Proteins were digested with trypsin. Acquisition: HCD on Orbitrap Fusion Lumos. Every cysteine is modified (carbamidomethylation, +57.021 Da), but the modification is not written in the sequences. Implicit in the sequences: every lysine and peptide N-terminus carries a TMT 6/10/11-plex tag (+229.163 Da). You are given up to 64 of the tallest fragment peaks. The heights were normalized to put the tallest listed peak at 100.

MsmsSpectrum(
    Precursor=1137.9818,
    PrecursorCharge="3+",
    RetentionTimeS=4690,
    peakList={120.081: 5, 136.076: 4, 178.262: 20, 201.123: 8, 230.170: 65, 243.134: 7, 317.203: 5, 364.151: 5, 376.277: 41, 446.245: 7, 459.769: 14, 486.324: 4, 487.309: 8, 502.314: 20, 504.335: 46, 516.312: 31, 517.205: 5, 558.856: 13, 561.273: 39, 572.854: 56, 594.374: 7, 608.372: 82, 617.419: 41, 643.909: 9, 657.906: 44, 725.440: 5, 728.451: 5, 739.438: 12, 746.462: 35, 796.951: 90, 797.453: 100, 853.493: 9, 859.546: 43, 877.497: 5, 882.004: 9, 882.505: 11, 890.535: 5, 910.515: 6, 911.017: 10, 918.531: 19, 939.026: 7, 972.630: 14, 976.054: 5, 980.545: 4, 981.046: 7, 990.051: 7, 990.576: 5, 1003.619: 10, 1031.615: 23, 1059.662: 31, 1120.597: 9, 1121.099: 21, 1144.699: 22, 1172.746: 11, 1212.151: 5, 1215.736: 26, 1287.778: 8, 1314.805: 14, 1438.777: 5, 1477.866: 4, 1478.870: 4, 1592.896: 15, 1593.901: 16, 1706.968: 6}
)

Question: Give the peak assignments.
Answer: 376.277 y1 +K; 504.335 y2 +Q; 617.419 y3 +I; 746.462 y4 +E; 859.546 y5 +L; 972.630 y6 +I; 1059.662 y7 +S; 1172.746 y8 +I; 1287.778 y9 +D; 1706.968 y14; 317.203 b1 +S; 446.245 b2 +E; 561.273 b3 +D; 918.531 b4 +K; 459.769 b4++; 1031.615 b5 +I; 516.312 b5++; 1144.699 b6 +I; 572.854 b6++; 1215.736 b7 +A; 608.372 b7++; 1314.805 b8 +V; 657.906 b8++; 1477.866 b9 +Y; 739.438 b9++; 1592.896 b10 +D; 796.951 b10++; 853.493 b11++ +L; 882.004 b12++ +G; 910.515 b13++ +G; 939.026 b14++ +G; 1120.597 b17++ +TFD; 486.324 y2-H2O; 487.309 y2-NH3; 728.451 y4-H2O; 980.545 b15-H2O++; 1212.151 b19-NH3++; 890.535 a4; 1003.619 a5; 201.123 IS internal; 243.134 LE internal; 364.151 TFD internal; 120.081 imm(F); 136.076 imm(Y); 230.170 intact tag; 797.453 b10++ 13C; 882.505 b12++ 13C; 911.017 b13++ 13C; 981.046 b15-H2O++ 13C; 1121.099 b17++ 13C; 1478.870 b9 13C; 1593.901 b10 13C

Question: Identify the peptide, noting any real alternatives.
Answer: SEDKIIAVYDLGGGTFDISILEIQK
ID confidence: near certain, 99%
Alternative assignments: nothing close

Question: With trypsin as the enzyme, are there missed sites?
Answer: 1, namely after K4.

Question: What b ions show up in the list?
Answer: b1, b2, b3, b4, b5, b6, b7, b8, b9, b10, b11, b12, b13, b14 and b17.

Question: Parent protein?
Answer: Stress-70 protein, mitochondrial (HSPA9, O35501), residues 235 to 259; number of other genes with the same peptide: 2.

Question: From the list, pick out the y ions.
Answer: y1, y2, y3, y4, y5, y6, y7, y8, y9 and y14.